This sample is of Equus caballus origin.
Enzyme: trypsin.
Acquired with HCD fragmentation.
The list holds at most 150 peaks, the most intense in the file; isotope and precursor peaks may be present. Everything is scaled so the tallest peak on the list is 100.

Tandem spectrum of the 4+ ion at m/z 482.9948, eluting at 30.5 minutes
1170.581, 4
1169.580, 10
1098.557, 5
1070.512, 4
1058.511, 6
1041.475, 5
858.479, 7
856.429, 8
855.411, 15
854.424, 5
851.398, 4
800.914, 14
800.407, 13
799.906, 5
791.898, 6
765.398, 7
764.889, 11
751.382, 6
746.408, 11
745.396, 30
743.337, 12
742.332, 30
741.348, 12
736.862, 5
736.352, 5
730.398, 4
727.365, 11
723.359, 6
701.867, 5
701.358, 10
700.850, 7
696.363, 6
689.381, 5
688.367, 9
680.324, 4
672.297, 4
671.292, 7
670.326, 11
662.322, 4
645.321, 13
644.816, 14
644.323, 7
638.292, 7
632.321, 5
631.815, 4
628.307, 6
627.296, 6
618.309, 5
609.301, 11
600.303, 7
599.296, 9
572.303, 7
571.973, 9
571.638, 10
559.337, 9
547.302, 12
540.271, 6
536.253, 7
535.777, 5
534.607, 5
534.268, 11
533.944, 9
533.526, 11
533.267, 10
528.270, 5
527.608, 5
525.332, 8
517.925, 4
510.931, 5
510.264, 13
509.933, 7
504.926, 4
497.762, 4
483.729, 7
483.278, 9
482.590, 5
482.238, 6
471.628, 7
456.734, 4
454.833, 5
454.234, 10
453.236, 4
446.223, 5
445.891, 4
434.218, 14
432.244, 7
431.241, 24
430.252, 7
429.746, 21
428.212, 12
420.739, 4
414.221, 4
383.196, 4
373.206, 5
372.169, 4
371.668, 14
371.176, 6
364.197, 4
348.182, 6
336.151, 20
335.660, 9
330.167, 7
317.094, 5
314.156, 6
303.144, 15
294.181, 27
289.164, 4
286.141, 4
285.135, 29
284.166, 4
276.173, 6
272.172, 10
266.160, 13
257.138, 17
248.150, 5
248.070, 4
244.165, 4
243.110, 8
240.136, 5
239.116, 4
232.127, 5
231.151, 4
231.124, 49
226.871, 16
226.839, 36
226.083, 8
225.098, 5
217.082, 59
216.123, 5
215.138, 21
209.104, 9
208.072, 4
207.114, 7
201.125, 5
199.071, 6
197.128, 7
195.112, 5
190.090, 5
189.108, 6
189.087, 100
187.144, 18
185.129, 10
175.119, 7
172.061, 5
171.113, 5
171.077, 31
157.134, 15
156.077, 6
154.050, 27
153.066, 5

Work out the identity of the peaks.
a2: 189.087
a2 M+1: 190.090
b2-H2O: 199.071
y3 2+: 216.123
b2: 217.082
y2-H2O: 276.173
int DLG: 286.141
y2: 294.181
b3: 330.167
y6-H2O 2+: 364.197
y6 2+: 373.206
b4-H2O: 383.196
y3-NH3: 414.221
y7-H2O 2+: 420.739
y7 2+: 429.746
y7 2+ M+1: 430.252
y3: 431.241
y3 M+1: 432.244
y12 3+: 510.264
y13 3+: 533.944
y9-H2O 2+: 535.777
b9 2+: 536.253
y4: 559.337
y14 3+: 571.638
y14 3+ M+1: 571.973
y14 3+ M+2: 572.303
y10-H2O 2+: 609.301
y10 2+: 618.309
y5: 688.367
y11 2+: 696.363
b13-NH3 2+: 741.348
y6: 745.396
y12 2+: 764.889
y13-NH3 2+: 791.898
y13 2+: 800.407
y13 2+ M+1: 800.914
y7: 858.479
y9-H2O: 1070.512

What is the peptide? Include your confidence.
SEIAHRFN(deam)DLGEKHFK [good]

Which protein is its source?
Albumin (ALB, P35747), residues 29 to 44.

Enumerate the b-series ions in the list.
b2, b3 and b9.